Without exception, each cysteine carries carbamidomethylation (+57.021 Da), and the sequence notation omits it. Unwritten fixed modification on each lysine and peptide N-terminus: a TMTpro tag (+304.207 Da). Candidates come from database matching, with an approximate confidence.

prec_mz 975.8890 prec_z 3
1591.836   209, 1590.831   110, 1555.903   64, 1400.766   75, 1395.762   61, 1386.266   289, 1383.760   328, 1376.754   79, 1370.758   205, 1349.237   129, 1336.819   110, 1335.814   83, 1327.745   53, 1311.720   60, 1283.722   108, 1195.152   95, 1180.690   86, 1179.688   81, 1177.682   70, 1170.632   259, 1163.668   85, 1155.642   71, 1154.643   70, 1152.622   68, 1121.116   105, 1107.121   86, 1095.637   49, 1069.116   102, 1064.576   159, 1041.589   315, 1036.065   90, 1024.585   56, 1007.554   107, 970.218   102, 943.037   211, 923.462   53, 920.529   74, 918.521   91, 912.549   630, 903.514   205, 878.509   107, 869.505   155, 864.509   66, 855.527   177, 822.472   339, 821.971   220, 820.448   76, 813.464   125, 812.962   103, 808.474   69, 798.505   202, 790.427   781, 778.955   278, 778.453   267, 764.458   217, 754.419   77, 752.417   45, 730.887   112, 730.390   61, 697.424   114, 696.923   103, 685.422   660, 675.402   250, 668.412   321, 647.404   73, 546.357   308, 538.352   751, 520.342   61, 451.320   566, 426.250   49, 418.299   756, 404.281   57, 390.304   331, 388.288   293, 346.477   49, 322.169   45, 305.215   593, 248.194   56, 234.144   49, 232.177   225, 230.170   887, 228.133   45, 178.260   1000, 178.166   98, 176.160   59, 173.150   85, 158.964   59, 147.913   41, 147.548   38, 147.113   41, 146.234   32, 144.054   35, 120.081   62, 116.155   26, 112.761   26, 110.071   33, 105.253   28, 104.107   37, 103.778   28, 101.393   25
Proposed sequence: LQEDLKGYSIEEGGLFSK
Estimated probability: 0.99
Other possibilities: none close
Molecular formula: C114[13C]21H216N24[15N]6O40; Theoretical neutral mass: 2924.6317 Da; Matched intensity: 63%; Cleavages seen: 17 of 17; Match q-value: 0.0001; Precursor neutral mass: 2924.645 Da; Residues the ladder does not order: none
What each peak is:
* 790.43 = b(4)
* 418.30 = b(1)
* 538.35 = y(2)
* 685.42 = y(3)
* 912.55 = y(6)
* 305.22 = tag ion
* 451.32 = y(1)
* 822.47 = b(9)++ iso1
* 390.30 = a(1)
* 668.41 = b(6)++
* 1041.59 = y(7)
* 546.36 = b(2)
* 778.96 = b(8)++ iso1
* 778.45 = b(8)++
* 1170.63 = y(8)
* 675.40 = b(3)
* 821.97 = b(9)++
* 943.04 = b(11)++
* 1591.84 = y(12) iso1
* 903.51 = b(5)
* 1370.76 = y(10)
* 798.51 = y(4)
* 855.53 = y(5)
* 1064.58 = b(14)++
* 869.51 = b(10)-H2O++
* 813.46 = b(9)-NH3++
* 697.42 = b(7)++ iso1
* 1336.82 = b(6) iso1
* 1590.83 = y(12)
* 1283.72 = y(9)
* 1007.55 = b(12)++
* 878.51 = b(10)++
* 1121.12 = b(15)++
* 812.96 = b(9)-H2O++
* 696.92 = b(7)++
* 970.22 = precursor-NH3+++
* 1036.07 = b(13)++
* 1335.81 = b(6)
* 647.40 = a(3)
* 1152.62 = y(8)-H2O
* 1555.90 = b(8)
* 120.08 = imm. F
* 520.34 = y(2)-H2O
* 228.13 = internal GGL

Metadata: Origin (species): Mus musculus. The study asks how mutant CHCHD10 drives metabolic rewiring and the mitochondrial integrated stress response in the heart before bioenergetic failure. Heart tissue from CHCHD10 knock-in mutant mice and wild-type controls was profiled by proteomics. Recorded for this sample: material: heart. The sample was digested using trypsin. Instrument: Orbitrap Fusion Lumos; fragmentation: HCD.